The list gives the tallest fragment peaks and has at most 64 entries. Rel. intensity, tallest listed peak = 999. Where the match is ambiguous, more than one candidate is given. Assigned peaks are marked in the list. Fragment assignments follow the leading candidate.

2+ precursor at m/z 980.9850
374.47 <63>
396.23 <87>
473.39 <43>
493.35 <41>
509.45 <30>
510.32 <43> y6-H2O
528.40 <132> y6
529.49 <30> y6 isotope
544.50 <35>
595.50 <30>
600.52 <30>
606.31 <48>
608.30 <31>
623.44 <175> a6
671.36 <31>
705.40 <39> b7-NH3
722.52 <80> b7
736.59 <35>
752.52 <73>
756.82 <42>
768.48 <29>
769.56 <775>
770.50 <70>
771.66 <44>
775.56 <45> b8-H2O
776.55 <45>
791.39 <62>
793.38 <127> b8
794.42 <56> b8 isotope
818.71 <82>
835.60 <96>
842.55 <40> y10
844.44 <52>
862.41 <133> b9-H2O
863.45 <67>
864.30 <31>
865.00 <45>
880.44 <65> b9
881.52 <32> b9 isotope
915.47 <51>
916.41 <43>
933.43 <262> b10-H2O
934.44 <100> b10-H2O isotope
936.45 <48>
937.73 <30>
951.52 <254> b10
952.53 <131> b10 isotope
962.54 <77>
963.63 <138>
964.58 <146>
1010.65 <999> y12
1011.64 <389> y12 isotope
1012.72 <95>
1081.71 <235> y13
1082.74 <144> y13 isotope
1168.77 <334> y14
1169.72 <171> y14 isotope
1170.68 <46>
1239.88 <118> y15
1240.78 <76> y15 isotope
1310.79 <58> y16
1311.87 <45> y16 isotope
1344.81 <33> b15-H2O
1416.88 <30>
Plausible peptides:
1. FSTDEAAASAPAATAAPAAAAK, very likely, 90%
Chemical formula: C84H133N23O31
Intensity explained: 62%
Bond coverage: 7 of 21
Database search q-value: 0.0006
From protein: Uncharacterized protein (MXAN_2454, Q1D9J9)
Location: 112-133
Organism: Myxococcus xanthus
Observed mass: 1959.955 Da
Residues whose order the peaks leave open: F1-A6, P11-A12, A13-A16, P17-K22

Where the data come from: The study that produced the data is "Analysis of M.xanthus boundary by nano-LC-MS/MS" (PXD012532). Sample organism: Myxococcus xanthus DK 1622. Recorded for this sample: strain: DK1622; material: colony cells from interaction zone; medium: CTT agar (1.5%); pairing: wild type with wild type (non-boundary); genotype: wild type. Digestion protease: trypsin. Acquisition: CID on LTQ Orbitrap Velos. Fragments were measured at unit resolution, so match them within 0.5 m/z.